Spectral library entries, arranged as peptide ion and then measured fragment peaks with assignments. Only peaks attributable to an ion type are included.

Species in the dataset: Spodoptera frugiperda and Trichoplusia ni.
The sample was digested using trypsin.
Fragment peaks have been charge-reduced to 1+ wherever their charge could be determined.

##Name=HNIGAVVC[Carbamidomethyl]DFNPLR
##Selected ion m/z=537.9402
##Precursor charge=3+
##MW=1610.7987
peak 110.071 63 <H immonium>
peak 120.081 100 <F immonium>
peak 133.043 40 <C(cam) immonium>
peak 158.092 10 <y1-NH3>
peak 175.119 69 <y1>
peak 183.149 34 <internal PL-CO>
peak 211.143 15 <internal PL>
peak 228.134 11 <internal NI>
peak 252.109 44 <b2>
peak 276.064 25 <internal C[Carbamidomethyl]D>
peak 347.178 10 <b3-H2O>
peak 365.191 19 <b3>
peak 368.228 31 <y3-NH3>
peak 385.255 56 <y3>
peak 422.213 13 <b4>
peak 465.256 13 <a5>
peak 482.272 14 <y4-NH3>
peak 493.250 74 <b5>
peak 499.298 37 <y4>
peak 564.325 29 <a6>
peak 575.296 12 <b6-NH3>
peak 592.319 91 <b6>
peak 646.366 71 <y5>
peak 691.389 19 <b7>
peak 761.392 59 <y6>
peak 921.422 77 <y7>
peak 1020.490 14 <y8>
//
How sure: 99%

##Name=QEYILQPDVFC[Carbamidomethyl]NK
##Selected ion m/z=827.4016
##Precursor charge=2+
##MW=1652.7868
peak 120.081 11 <F immonium>
peak 129.102 20 <y1-H2O>
peak 130.086 5 <y1-NH3>
peak 136.076 68 <Y immonium>
peak 147.113 11 <y1>
peak 213.087 23 <internal PD>
peak 226.119 6 <internal QP>
peak 227.175 5 <internal IL>
peak 230.114 29 <a2>
peak 240.098 34 <b2-H2O>
peak 241.081 14 <b2-NH3>
peak 242.150 15 <internal LQ>
peak 244.129 5 <y2-NH3>
peak 249.160 21 <internal YI-CO>
peak 258.109 61 <b2>
peak 261.156 22 <y2>
peak 277.155 13 <internal YI>
peak 293.115 8 <internal EY>
peak 308.106 10 <internal FC[Carbamidomethyl]>
peak 312.155 28 <internal PDV>
peak 403.161 32 <b3-H2O>
peak 404.148 37 <b3-NH3>
peak 459.224 14 <internal PDVF>
peak 516.245 17 <b4-H2O>
peak 517.231 20 <b4-NH3>
peak 534.257 10 <b4>
peak 568.255 50 <y4>
peak 619.254 8 <internal PDVFC[Carbamidomethyl]>
peak 629.328 11 <b5-H2O>
peak 667.322 26 <y5>
peak 757.388 12 <b6-H2O>
peak 782.346 7 <y6>
peak 862.377 12 <y7-NH3>
peak 879.402 100 <y7>
peak 989.449 13 <y8-H2O>
peak 990.438 29 <y8-NH3>
peak 1120.545 20 <y9>
//
How sure: 99%

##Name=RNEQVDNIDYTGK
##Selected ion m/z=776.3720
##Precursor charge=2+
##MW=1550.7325
peak 129.102 39 <y1-H2O>
peak 130.086 18 <y1-NH3>
peak 136.076 48 <Y immonium>
peak 147.113 26 <y1>
peak 186.124 21 <y2-H2O>
peak 187.107 5 <y2-NH3>
peak 204.134 59 <y2>
peak 228.134 5 <internal QV>
peak 230.077 6 <internal DN>
peak 265.118 5 <internal YT>
peak 271.151 3 <b2>
peak 305.181 44 <y3>
peak 343.160 5 <internal QVD>
peak 400.193 10 <b3>
peak 450.235 4 <y4-H2O>
peak 468.245 23 <y4>
peak 528.252 9 <b4>
peak 583.271 12 <y5>
peak 599.325 8 <a5>
peak 627.323 15 <b5>
peak 725.321 10 <b6-NH3>
peak 742.346 45 <b6>
peak 810.400 6 <y7>
peak 839.366 6 <b7-NH3>
peak 856.388 34 <b7>
peak 941.479 15 <a8>
peak 969.471 11 <b8>
peak 1067.474 18 <b9-NH3>
peak 1084.500 100 <b9>
peak 1219.566 5 <a10>
peak 1247.567 14 <b10>
peak 1320.616 9 <a11>
peak 1330.597 6 <b11-H2O>
peak 1348.618 8 <b11>
peak 1405.644 7 <b12>
peak 1551.730 89 <p>
//
How sure: 99%

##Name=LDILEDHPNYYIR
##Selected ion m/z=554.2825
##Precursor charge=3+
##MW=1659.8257
peak 110.072 39 <H immonium>
peak 136.076 10 <Y immonium>
peak 158.092 3 <y1-NH3>
peak 175.119 20 <y1>
peak 199.181 10 <internal IL-CO>
peak 201.123 36 <a2>
peak 212.103 4 <internal PN>
peak 215.139 6 <internal LE-CO>
peak 225.098 9 <internal DH-CO>
peak 227.175 5 <internal IL>
peak 229.118 29 <b2>
peak 235.120 3 <internal HP>
peak 243.134 5 <internal LE>
peak 253.093 13 <internal DH>
peak 342.202 5 <b3>
peak 358.161 5 <internal LED>
peak 364.125 7 <internal EDH-H2O>
peak 375.166 4 <internal PNY>
peak 382.136 7 <internal EDH>
peak 451.266 4 <y3>
peak 495.220 5 <internal LEDH>
peak 538.229 3 <internal PNYY>
peak 614.330 5 <y4>
peak 711.344 3 <y5-NH3>
peak 728.373 9 <y5>
peak 808.400 6 <y6-NH3>
peak 825.425 100 <y6>
peak 962.484 33 <y7>
peak 1077.510 13 <y8>
peak 1188.542 12 <y9-H2O>
peak 1206.553 14 <y9>
peak 1301.621 5 <y10-H2O>
peak 1319.637 20 <y10>
peak 1432.722 6 <y11>
//
How sure: 99%

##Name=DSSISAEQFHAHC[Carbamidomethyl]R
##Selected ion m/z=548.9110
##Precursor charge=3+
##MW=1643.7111
peak 110.072 64 <H immonium>
peak 120.081 32 <F immonium>
peak 131.082 24 <internal SA-CO>
peak 159.077 31 <internal SA>
peak 173.129 73 <internal SI-CO>
peak 175.072 58 <a2>
peak 175.119 43 <y1>
peak 183.113 14 <internal SI-H2O>
peak 185.056 34 <b2-H2O>
peak 201.087 9 <internal AE>
peak 201.123 39 <internal SI>
peak 203.066 23 <b2>
peak 209.104 9 <internal HA>
peak 240.098 13 <internal EQ-H2O>
peak 258.107 14 <internal EQ>
peak 272.088 58 <b3-H2O>
peak 288.119 15 <internal SAE>
peak 290.098 9 <b3>
peak 335.149 29 <y2>
peak 416.178 9 <internal SAEQ>
peak 472.208 46 <y3>
peak 680.303 100 <y5>
peak 827.373 61 <y6>
peak 938.408 31 <y7-NH3>
peak 955.431 35 <y7>
peak 1066.464 22 <y8-H2O>
peak 1084.473 13 <y8>
peak 1155.512 27 <y9>
peak 1225.524 19 <y10-NH3>
peak 1242.543 96 <y10>
//
How sure: 99%